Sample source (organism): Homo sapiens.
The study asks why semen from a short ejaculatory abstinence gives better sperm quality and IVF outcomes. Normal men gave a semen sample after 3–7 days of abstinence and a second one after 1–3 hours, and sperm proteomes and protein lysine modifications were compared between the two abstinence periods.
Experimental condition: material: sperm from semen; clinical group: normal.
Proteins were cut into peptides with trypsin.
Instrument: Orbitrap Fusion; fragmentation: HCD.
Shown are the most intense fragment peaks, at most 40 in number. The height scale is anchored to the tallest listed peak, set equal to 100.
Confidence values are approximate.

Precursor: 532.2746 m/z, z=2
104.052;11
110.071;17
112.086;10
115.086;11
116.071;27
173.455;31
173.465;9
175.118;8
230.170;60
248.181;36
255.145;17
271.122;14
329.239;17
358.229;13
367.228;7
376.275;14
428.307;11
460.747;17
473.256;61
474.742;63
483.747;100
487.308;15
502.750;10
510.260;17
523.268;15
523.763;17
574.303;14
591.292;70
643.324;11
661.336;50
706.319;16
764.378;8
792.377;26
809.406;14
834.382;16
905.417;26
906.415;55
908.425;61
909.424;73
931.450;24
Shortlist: {"[TMT6plex]-QDTSMRP": 0.99}
Molecular formula: C40[13C]4H75N12[15N]O15S | Explained intensity: 47% | Bonds covered: 6 of 6 | Protein match: Izumo sperm-egg fusion protein 4 (IZUMO4, Q1ZYL8) | Protein positions: 180-186 | Measured neutral mass: 1062.535 Da | Specificity: one end was not made by the enzyme
Peak annotations: y1 = 116.071; y5 = 591.292; y6 = 706.319; b1 = 358.229; b2 = 473.256; b3 = 574.303; b4 = 661.336; b5 = 792.377; b6++ = 474.742; y2-NH3 = 255.145; b4-H2O = 643.324; b6-NH3 = 931.450; a5 = 764.378; parent-H2O++ = 523.268; parent-NH3++ = 523.763; immonium M = 104.052; immonium R-NH3 = 112.086; intact tag = 230.170